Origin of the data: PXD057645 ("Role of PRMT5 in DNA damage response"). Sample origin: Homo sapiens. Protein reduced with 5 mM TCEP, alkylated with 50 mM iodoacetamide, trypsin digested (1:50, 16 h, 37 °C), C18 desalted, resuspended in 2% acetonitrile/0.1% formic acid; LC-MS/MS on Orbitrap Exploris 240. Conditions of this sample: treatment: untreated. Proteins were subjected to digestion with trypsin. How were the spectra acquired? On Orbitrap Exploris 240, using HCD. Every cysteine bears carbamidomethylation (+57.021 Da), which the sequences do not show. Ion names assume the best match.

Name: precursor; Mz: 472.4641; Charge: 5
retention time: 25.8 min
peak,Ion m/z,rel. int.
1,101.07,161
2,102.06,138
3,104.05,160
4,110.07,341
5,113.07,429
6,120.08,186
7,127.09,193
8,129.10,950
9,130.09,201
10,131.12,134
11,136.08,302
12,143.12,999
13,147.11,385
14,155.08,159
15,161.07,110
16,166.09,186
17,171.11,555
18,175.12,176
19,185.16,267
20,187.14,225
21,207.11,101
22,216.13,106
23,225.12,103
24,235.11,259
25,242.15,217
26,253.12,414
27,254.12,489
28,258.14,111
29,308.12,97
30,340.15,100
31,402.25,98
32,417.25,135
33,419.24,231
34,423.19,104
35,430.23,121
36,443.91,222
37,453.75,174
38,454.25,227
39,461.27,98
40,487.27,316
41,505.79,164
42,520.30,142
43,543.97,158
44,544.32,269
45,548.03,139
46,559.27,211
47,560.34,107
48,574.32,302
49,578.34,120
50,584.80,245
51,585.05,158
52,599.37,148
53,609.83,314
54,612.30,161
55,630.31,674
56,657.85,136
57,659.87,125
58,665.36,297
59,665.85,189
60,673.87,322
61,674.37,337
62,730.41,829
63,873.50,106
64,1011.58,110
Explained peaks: 101.07 -> imm. Q, 102.06 -> imm. E, 110.07 -> imm. H, 129.10 -> y1-18, 130.09 -> y1-17, 147.11 -> y1, 216.13 -> b2, 242.15 -> int AVA, 258.14 -> y2-17, 417.25 -> y4, 430.23 -> b4, 487.27 -> y13^3, 505.79 -> y9^2, 520.30 -> y14^3, 543.97 -> y15^3, 559.27 -> b5, 574.32 -> y10^2, 609.83 -> y11^2, 612.30 -> b6-18, 630.31 -> b6, 665.36 -> y12-17^2, 665.85 -> b13-18^2, 673.87 -> y12^2, 674.37 -> y6, 730.41 -> y13^2, 873.50 -> y8
Top hit: SKVDEAVAVLQAHHAKKEAAQK (confident)
Modified residues: none | Molecular formula: C102H172N32O32 | Precursor error: +1.1 ppm | Protein match: Polyadenylate-binding protein 4 (PABPC4, Q13310) | Observed mass: 2357.284 Da | Residues the ladder does not order: S1-K2, V3-D4, A15-K16, K17-E18, A19-Q21